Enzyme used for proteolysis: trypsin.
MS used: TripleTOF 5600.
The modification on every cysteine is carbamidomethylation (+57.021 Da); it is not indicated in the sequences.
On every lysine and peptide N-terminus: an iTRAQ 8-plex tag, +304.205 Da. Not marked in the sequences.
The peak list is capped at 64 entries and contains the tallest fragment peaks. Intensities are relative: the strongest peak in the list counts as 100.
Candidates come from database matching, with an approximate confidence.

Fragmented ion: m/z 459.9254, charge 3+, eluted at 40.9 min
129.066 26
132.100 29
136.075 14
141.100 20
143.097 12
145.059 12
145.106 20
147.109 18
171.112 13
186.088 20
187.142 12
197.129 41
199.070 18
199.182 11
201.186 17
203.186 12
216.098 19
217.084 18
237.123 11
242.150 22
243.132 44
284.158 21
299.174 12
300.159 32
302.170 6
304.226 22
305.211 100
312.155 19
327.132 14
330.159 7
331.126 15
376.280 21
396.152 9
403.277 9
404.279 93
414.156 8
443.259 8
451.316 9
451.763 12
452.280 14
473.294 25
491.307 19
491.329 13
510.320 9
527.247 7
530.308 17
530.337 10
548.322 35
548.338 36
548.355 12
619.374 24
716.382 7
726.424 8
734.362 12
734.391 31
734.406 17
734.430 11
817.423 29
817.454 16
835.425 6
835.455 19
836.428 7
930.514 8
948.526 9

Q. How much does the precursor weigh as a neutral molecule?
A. The m/z less the proton mass (1.00728), all multiplied by 3, is 1376.754 Da.

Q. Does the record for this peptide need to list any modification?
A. Modifications to report: none.

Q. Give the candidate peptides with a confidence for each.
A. VSGADTILGQI
Chance of being right: 0.99

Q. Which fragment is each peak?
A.
132.100  y1
404.279  b1
491.307  b2
548.338  b3
619.374  b4
734.391  b5
835.455  b6
948.526  b7
242.150  y2-H2O
243.132  y2-NH3
300.159  y3-NH3
473.294  b2-H2O
716.382  b5-H2O
817.423  b6-H2O
930.514  b7-H2O
376.280  a1
216.098  SGA internal
305.211  tag ion

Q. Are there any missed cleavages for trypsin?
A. No missed sites.